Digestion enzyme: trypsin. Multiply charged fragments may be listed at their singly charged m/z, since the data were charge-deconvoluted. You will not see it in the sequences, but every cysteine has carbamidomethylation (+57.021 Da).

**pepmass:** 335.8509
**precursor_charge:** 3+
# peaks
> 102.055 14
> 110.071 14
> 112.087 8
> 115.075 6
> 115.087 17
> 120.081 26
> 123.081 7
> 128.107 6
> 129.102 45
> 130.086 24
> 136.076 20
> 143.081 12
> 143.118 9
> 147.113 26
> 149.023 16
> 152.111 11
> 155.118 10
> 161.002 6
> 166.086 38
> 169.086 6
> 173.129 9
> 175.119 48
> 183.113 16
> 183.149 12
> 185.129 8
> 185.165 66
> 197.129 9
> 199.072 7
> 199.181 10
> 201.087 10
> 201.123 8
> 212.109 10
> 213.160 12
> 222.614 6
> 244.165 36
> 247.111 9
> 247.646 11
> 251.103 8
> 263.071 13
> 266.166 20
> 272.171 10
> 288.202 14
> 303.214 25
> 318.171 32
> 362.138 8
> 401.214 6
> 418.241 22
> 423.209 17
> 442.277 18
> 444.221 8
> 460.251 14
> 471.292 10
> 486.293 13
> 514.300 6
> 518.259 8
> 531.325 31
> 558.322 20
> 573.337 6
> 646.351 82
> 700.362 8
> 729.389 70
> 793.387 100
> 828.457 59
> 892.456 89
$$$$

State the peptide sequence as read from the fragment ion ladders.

In neutral form, the 3+ precursor at m/z 335.8509 has a mass of 1004.531 Da.

y ions read from the C-terminal end; the starting point is water plus a proton (19.018):
y1 147.113: +128.095 = K
y2 303.214: +156.101 = R
y3 418.241: +115.027 = D
y4 531.325: +113.084 = L/I
y5 646.351: +115.026 = D
y6 793.387: +147.036 = M(+15.99)
y7 892.456: +99.069 = V
Gap from the last y ion to MH+: 113.08 = L/I

This spectrum was matched to LVM[Oxidation]DLDRK, which has a computed mass of 1004.532 Da. The mass differences alone cannot distinguish L from I.

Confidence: confident
Peaks accounted for:
112.09: imm(R-NH3)
129.10: y1-H2O+
130.09: y1-NH3+
147.11: y1+
152.11: y2++
185.17: a2+
213.16: b2+
266.17: y4++
303.21: y2+
362.14: internal VM[Oxidation]D
401.21: y3-NH3+
418.24: y3+
514.30: y4-NH3+
531.33: y4+
646.35: y5+
729.39: y6-CH4SO+
793.39: y6+
828.46: y7-CH4SO+
892.46: y7+